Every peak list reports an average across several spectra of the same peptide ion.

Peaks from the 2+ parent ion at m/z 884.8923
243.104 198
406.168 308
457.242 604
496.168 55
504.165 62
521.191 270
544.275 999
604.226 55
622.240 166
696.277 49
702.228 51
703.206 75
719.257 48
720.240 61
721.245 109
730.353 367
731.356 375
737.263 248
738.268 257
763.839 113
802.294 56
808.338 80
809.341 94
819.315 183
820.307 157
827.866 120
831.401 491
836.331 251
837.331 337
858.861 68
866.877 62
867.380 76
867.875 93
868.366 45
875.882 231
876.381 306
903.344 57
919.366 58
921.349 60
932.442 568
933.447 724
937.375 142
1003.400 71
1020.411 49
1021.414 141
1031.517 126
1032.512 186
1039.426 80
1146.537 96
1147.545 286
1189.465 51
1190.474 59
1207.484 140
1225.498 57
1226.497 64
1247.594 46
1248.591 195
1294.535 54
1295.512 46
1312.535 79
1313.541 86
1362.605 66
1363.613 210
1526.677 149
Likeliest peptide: N[Deamidated]QYDTDVTTWSPQGR 0.40; or NQYDTDVTTWSPQ[Deamidated]GR 0.40; or NQ[Deamidated]YDTDVTTWSPQGR 0.15
Too few site-determining ions to place the modification firmly.
Matched peaks, taking the likeliest candidate:
ion	m/z
y5	544.28
y4	457.24
y8	932.44
y7	831.40
y6	730.35
b7	837.33
parent-NH3++	876.38
b6	738.27
parent-H2O++	875.88
b7-H2O	819.32
b7-NH3	820.31
b9-H2O	1021.41
b10-H2O	1207.48
y9	1031.52
b6-NH3	721.25
y10	1146.54
b11 isotope	1313.54
b9	1039.43
b11	1312.54
y12	1362.61
b10 isotope	1226.50
b4-H2O	504.17
b6-H2O	720.24
b8-NH3	921.35
b10	1225.50
b11-H2O	1294.54
y11	1247.59
b11-NH3	1295.51

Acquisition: The sample material stems from Zea mays. The experiment used CID for fragmentation.